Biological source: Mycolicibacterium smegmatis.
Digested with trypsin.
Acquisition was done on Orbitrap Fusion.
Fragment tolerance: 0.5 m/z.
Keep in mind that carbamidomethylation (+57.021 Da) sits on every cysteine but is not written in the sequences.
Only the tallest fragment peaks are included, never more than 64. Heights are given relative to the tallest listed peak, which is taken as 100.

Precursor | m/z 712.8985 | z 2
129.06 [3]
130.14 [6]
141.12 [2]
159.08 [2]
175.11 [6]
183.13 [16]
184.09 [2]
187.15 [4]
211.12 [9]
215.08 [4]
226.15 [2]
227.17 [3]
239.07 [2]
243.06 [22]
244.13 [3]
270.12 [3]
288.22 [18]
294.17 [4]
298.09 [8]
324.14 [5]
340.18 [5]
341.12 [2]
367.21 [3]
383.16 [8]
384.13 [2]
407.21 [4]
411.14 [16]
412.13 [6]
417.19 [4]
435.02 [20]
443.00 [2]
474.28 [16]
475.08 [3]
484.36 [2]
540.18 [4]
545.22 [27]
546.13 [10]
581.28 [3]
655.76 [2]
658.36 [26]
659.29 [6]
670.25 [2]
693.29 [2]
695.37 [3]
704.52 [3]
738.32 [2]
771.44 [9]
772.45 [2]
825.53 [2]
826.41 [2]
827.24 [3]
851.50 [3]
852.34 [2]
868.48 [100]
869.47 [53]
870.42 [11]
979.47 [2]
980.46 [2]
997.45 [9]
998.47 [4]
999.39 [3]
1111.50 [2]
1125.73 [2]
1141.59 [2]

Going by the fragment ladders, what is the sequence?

Since the precursor at m/z 712.8985 has charge 2+, its neutral mass is 1423.782 Da.

y series, read from the C-terminus, starting from water plus a proton (19.018):
y1 175.11: +156.09 = R
y2 288.22: +113.11 = L/I
y3 417.19: +128.97 = E
y4 474.28: +57.09 = G
y5 545.22: +70.94 = A
y6 658.36: +113.14 = L/I
y7 771.44: +113.08 = L/I
y8 868.48: +97.04 = P
y9 997.45: +128.97 = E
Between the last y ion and the whole peptide (MH+): 427.34 = an unresolved gap

Result: <gap 427.34>EPLLAGELR, incomplete where a mass is shown. L = Leu or Ile.

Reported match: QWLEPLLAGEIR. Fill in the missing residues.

The gap of 427.34 is QWL, calculated 427.222.
Whole peptide: calculated 1423.782 Da, measured 1423.782.

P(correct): 0.99
Fragment annotation:
159.08,W immonium
175.11,y1
270.12,y2-H2O
288.22,y2
298.09,b2-NH3
411.14,b3-NH3
412.13,b3-NH3 isotope
417.19,y3
435.02,y8++
474.28,y4
540.18,b4-NH3
545.22,y5
546.13,y5 isotope
658.36,y6
659.29,y6 isotope
771.44,y7
772.45,y7 isotope
851.50,y8-NH3
852.34,y8-NH3 isotope
868.48,y8
869.47,y8 isotope
979.47,y9-H2O
997.45,y9
998.47,y9 isotope